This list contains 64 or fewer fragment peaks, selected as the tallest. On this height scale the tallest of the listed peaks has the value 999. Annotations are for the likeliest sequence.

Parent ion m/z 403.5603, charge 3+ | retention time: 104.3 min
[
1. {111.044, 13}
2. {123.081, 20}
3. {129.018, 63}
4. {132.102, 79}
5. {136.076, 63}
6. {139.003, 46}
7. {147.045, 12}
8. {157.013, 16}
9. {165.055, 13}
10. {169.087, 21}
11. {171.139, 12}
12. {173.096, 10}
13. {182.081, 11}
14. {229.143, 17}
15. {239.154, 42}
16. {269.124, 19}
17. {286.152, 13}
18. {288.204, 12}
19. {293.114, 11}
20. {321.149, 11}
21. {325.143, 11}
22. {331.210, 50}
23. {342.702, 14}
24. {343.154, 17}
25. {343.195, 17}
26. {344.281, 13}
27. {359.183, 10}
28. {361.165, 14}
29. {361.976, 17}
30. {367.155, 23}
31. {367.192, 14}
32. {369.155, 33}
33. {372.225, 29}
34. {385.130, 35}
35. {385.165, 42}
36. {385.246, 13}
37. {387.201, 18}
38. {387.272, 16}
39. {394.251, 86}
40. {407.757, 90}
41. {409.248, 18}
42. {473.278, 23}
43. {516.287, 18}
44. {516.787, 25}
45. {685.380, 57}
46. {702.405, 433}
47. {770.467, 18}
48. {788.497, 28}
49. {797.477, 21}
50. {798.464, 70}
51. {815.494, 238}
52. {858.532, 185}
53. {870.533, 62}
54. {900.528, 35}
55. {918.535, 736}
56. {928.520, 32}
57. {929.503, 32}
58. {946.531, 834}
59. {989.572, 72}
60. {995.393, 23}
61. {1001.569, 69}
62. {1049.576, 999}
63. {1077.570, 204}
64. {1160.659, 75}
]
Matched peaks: 132.10: y1 +L; 286.15: b2 +ER; 702.41: b5 +FLR; 815.49: b6 +I; 946.53: b7 +M; 1077.57: b8 +M; 269.12: b2-NH3; 685.38: b5-NH3; 342.70: b5-H2O(2+); 343.20: b5-NH3(2+); 797.48: b6-H2O; 798.46: b6-NH3; 928.52: b7-H2O; 929.50: b7-NH3; 918.54: a7; 1049.58: a8
Interpretation: ERFLRIMML
Confidence: 0.98
Theoretical neutral mass: 1207.6570 Da
Error: +1.7 ppm
Explained intensity: 71%
Cleavages seen: 5 of 8
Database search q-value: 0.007

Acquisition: The biological source of the sample is Homo sapiens. HLA class I immunopeptidomics of primary colorectal tumours was combined with matched RNA-seq. The aim was to find tumour-associated and aberrantly expressed tumour-specific antigens, and to test whether microsatellite-stable tumours are antigen poor compared with microsatellite-unstable ones. Each tumour gave one immunoprecipitation, injected twice. Frozen tumour tissue was homogenised and lysed in CHAPS. MHC I complexes were immunoprecipitated with W6/32, eluted with acid and peptides desalted on C18 stage tips. Runs used a nanoLC Aurora 25 cm C18 column with a 106 min gradient on an Orbitrap Ascend in DDA mode. The sample: material: primary tumor tissue (colon); clinical group: colorectal adenocarcinoma; extract: HLA class I peptides (W6/32 immunoprecipitation). A protease was not used on the sample before the peptides were measured. Acquisition was done on Orbitrap Ascend.